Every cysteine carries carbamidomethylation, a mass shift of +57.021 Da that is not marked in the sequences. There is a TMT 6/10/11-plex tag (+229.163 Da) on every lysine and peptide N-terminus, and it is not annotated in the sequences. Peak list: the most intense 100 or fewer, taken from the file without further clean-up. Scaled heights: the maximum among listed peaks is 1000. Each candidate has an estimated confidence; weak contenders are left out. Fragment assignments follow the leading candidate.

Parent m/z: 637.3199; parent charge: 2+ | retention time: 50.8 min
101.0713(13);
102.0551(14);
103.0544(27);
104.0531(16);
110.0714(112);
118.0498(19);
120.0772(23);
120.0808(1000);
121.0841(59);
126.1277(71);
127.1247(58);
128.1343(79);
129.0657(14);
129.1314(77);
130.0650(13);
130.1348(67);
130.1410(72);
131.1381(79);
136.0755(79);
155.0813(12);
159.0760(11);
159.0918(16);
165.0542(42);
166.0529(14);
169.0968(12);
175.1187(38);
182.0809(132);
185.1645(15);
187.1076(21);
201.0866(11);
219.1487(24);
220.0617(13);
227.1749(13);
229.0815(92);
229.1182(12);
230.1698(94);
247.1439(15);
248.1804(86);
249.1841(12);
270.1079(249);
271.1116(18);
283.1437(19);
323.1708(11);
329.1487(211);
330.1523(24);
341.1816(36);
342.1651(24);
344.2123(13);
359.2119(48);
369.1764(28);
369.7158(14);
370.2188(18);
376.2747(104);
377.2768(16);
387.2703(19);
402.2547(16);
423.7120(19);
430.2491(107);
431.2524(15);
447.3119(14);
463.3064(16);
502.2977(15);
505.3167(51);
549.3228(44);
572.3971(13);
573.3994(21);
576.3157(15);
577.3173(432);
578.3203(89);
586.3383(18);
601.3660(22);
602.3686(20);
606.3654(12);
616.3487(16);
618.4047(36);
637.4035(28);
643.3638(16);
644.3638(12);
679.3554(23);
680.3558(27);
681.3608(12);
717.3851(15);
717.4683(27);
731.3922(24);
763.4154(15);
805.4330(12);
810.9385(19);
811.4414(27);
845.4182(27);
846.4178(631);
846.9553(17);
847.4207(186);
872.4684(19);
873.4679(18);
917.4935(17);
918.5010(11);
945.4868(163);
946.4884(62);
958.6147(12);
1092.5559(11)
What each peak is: 120.0808 -> imm(F) | 846.4178 -> b6 | 577.3173 -> b3 | 270.1079 -> PGD internal | 329.1487 -> y2 | 847.4207 -> b6 iso1 | 945.4868 -> b7 | 182.0809 -> y1 | 430.2491 -> b2 | 230.1698 -> whole tag | 578.3203 -> b3 iso1 | 128.1343 -> reporter ion | 136.0755 -> imm(Y) | 131.1381 -> reporter ion | 129.1314 -> reporter ion | 130.1410 -> reporter ion | 126.1277 -> reporter ion | 130.1348 -> reporter ion | 946.4884 -> b7 iso1 | 121.0841 -> imm(F) iso1 | 127.1247 -> reporter ion | 359.2119 -> b1 | 549.3228 -> a3 | 369.1764 -> PGDV internal | 731.3922 -> b5 | 219.1487 -> VF-CO internal | 330.1523 -> y2 iso1 | 271.1116 -> PGD internal iso1 | 917.4935 -> a7 | 402.2547 -> a2 | 247.1439 -> VF internal | 431.2524 -> b2 iso1 | 102.0551 -> imm(E) | 155.0813 -> PG internal | 918.5010 -> a7 iso1 | 1092.5559 -> b8
Best match: EAFPGDVFY
Certainty: secure, 99%
Elemental formula: C59[13C]4H85N10[15N]O17
Calculated monoisotopic mass: 1272.6229 Da
Error: +1.8 ppm
Matched intensity: 74%
Bond coverage: 7 of 8
Protein: ATP synthase subunit alpha (atpA, A0A6P1ZNI9)
Position in protein: 284-292
Organism: Oceanidesulfovibrio marinus
Measured neutral mass: 1272.625 Da
Order not shown by the fragments: P4-G5

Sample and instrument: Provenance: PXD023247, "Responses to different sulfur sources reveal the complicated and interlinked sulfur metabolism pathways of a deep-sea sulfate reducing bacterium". Sample from Oceanidesulfovibrio marinus. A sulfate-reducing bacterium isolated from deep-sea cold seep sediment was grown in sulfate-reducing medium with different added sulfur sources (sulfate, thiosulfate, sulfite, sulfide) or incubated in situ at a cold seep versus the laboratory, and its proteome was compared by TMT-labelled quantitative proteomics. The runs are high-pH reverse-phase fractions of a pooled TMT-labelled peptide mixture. The sample: run type: fraction series; strain: CS1; material: cells. Enzymatic digestion was performed using trypsin. Setup: Q Exactive Plus, HCD.